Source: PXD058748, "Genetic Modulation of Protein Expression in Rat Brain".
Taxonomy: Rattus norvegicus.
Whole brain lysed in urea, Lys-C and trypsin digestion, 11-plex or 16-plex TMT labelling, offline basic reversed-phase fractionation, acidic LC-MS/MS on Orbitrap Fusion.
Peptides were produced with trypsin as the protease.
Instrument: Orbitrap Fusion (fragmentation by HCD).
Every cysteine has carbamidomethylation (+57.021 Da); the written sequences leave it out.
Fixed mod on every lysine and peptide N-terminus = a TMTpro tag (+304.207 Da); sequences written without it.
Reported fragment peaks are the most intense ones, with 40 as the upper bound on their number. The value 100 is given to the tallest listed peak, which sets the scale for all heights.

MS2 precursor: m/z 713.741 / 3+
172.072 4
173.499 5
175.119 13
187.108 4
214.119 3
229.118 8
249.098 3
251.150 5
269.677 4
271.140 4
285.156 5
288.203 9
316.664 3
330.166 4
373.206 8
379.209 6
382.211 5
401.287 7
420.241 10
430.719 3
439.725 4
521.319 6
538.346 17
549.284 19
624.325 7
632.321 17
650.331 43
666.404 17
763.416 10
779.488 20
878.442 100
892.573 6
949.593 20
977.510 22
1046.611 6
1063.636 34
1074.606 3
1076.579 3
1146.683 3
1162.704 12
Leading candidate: DETLDVVNGLLQHILR
Certainty: firm, 99%
Formula: C88[13C]7H160N24[15N]2O29 | Calculated mass: 2138.2020 Da | Share of listed intensity explained: 90% | Backbone bonds with an ion: 15 of 15 | Source protein: 7-methylguanosine phosphate-specific 5'-nucleotidase (Nt5c3b, Q6AYP7) | Protein's organism: Rattus norvegicus | Observed mass: 2138.201 Da | Stretches of unproven order: none
Peaks accounted for: internal NG (172.072); y1 (175.119); internal VN (214.119); internal LD (229.118); internal HI (251.150); y4^2 (269.677); internal VNG (271.140); internal NGL (285.156); y2 (288.203); internal TLD (330.166); internal LQH (379.209); y3 (401.287); b1 (420.241); y4-NH3 (521.319); y4 (538.346); b2 (549.284); b3-H2O (632.321); b3 (650.331); y5 (666.404); b4 (763.416); y6 (779.488); b5 (878.442); y7 (892.573); y8 (949.593); b6 (977.510); y9-NH3 (1046.611); y9 (1063.636); b7 (1076.579); y10 (1162.704)